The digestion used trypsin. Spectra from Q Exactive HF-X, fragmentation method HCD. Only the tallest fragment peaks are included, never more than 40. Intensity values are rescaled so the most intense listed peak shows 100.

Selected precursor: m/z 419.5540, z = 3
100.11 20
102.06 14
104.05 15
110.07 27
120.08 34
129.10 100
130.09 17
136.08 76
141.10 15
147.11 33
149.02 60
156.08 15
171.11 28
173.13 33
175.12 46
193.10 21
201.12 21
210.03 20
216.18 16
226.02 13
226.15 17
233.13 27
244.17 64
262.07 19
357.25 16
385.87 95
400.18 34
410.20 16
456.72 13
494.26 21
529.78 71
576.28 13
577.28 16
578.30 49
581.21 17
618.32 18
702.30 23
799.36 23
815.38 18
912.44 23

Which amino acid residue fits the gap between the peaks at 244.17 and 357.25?
The residue mass of leucine or isoleucine (L/I) is 113.08, which matches the gap of 113.08.

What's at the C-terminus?
Lysine, i.e. K.

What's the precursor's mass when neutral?
1255.640 Da = 3 × (m/z − 1.00728).

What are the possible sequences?
1. TPAETREDLPK (almost certain)

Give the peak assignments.
147.11 (y1); 244.17 (y2); 357.25 (y3); 494.26 (y8++); 529.78 (y9++); 578.30 (y10++); 385.87 (y10+++); 129.10 (y1-H2O); 130.09 (y1-NH3); 226.15 (y2-H2O); 171.11 (a2); 102.06 (imm E)